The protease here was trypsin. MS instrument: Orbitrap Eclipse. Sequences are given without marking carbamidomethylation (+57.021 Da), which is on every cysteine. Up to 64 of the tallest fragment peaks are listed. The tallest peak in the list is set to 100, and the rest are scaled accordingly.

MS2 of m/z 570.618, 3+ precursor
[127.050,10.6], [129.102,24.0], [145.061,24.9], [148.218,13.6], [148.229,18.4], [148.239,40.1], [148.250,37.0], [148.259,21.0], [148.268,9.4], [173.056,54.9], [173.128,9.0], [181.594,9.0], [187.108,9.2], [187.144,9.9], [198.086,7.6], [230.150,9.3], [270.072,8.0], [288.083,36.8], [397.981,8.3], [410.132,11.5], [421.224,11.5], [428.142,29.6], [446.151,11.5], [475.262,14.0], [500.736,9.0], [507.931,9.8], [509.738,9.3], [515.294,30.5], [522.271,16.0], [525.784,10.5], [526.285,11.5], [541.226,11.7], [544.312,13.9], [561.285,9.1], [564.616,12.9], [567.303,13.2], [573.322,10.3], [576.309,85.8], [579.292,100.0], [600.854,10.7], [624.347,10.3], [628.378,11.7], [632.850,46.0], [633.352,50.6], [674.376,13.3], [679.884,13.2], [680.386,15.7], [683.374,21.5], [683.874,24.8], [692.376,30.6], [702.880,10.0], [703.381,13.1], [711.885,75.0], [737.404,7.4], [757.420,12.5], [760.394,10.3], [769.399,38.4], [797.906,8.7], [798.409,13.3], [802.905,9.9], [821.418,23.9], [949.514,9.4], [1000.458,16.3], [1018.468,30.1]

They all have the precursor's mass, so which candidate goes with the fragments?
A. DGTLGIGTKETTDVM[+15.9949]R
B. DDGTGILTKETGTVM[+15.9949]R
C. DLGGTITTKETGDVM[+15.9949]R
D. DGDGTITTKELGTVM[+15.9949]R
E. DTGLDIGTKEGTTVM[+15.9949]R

D (DGDGTITTKELGTVM[+15.9949]R). b and y ions with a match: 4 for A, 9 for B, 2 for C, 19 for D and 3 for E.

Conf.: almost certain, 99%
Fragment annotation: [(421.224, "y3"), (522.271, "y4"), (579.292, "y5"), (692.376, "y6"), (821.418, "y7"), (949.514, "y8"), (475.262, "y8++"), (525.784, "y9++"), (576.309, "y10++"), (632.850, "y11++"), (683.374, "y12++"), (711.885, "y13++"), (769.399, "y14++"), (797.906, "y15++"), (173.056, "b2"), (288.083, "b3"), (446.151, "b5"), (1018.468, "b10"), (509.738, "b10++"), (515.294, "y5-CH4SO"), (561.285, "y5-H2O"), (628.378, "y6-CH4SO"), (757.420, "y7-CH4SO"), (544.312, "y10-CH4SO++"), (567.303, "y10-H2O++"), (600.854, "y11-CH4SO++"), (679.884, "y13-CH4SO++"), (702.880, "y13-H2O++"), (737.404, "y14-CH4SO++"), (760.394, "y14-H2O++"), (270.072, "b3-H2O"), (428.142, "b5-H2O"), (541.226, "b6-H2O"), (1000.458, "b10-H2O"), (500.736, "b10-H2O++"), (145.061, "a2"), (564.616, "parent-H2O+++"), (230.150, "internal TK"), (526.285, "y9++ isotope"), (633.352, "y11++ isotope"), (680.386, "y13-CH4SO++ isotope"), (683.874, "y12++ isotope"), (703.381, "y13-H2O++ isotope"), (798.409, "y15++ isotope")]